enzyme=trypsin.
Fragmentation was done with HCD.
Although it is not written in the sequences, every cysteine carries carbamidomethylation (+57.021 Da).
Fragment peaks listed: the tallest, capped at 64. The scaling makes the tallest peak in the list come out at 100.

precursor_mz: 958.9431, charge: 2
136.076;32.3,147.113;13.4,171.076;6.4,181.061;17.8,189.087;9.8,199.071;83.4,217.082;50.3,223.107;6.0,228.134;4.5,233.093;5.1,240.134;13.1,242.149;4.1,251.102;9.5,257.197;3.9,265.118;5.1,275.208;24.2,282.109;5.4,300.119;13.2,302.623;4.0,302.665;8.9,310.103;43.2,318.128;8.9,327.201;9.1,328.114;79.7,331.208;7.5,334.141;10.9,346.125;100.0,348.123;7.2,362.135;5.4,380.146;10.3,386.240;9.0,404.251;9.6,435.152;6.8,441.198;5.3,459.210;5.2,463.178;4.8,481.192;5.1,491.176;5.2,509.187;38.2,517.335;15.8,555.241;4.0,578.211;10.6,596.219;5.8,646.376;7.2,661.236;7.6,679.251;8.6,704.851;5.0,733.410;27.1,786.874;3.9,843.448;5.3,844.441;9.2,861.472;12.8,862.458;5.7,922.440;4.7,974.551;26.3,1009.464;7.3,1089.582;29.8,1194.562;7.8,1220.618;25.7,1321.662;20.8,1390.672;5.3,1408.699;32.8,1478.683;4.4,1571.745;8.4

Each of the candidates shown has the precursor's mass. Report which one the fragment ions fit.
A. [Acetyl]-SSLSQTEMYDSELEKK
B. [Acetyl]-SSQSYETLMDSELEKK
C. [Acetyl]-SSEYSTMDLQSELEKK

(C)
The number of matched b and y ions is 7 for A, 8 for B and 17 for C.

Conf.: 99%
Marked peaks: 147.113 = y1+, 275.208 = y2+, 404.251 = y3+, 517.335 = y4+, 646.376 = y5+, 733.410 = y6+, 861.472 = y7+, 974.551 = y8+, 1089.582 = y9+, 1220.618 = y10+, 1321.662 = y11+, 1408.699 = y12+, 704.851 = y12++, 217.082 = b2+, 346.125 = b3+, 509.187 = b4+, 596.219 = b5+, 257.197 = y2-H2O+, 386.240 = y3-H2O+, 844.441 = y7-NH3+, 199.071 = b2-H2O+, 328.114 = b3-H2O+, 491.176 = b4-H2O+, 578.211 = b5-H2O+, 679.251 = b6-H2O+, 189.087 = a2+, 318.128 = a3+, 481.192 = a4+, 223.107 = internal YS-CO, 233.093 = internal YS-H2O, 242.149 = internal LQ, 251.102 = internal YS, 348.123 = internal TMD, 362.135 = internal SEY-H2O, 380.146 = internal SEY, 435.152 = internal STMD, 459.210 = internal SELE, 136.076 = Imm-Y